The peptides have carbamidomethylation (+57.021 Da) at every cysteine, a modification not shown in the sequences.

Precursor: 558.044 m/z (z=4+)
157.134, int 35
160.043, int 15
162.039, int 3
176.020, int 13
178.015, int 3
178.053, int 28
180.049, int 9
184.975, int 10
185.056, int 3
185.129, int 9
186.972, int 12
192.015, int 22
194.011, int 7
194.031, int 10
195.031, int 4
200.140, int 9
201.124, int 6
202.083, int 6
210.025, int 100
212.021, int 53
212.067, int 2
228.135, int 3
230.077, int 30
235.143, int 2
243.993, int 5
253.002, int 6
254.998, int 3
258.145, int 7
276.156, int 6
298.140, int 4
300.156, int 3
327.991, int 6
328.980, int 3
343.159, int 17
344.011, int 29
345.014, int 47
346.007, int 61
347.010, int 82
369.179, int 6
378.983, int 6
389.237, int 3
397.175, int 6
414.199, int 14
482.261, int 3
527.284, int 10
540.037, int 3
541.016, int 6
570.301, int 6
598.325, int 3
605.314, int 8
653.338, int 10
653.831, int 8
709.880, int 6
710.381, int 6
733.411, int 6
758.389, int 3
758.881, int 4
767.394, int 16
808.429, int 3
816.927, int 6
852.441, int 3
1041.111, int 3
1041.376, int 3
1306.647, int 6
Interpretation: AIDNLAVNLSNENKKSEIEK - 90%
Monoisotopic mass: 2228.1648 Da
Backbone bonds with an ion: 11 of 19
Measured neutral mass: 2228.147 Da
Order not fixed by the main ion series: A1-I2, V7-N8, S10-K14, S16-E17, E19-K20
Ions assigned: y(2) (276.156); y(3) (389.237); y(5) (605.314); y(6) (733.411); y(11)++ (653.338); y(12)++ (709.880); b(2) (185.129); b(3) (300.156); b(4) (414.199); b(5) (527.284); b(6) (598.325); y(2)-H2O (258.145); y(13)-NH3++ (758.389); b(4)-NH3 (397.175); a(2) (157.134); y(12)++ isotope (710.381)

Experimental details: The proteins were cleaved with trypsin. MS instrument: Q Exactive HF | fragmentation: HCD.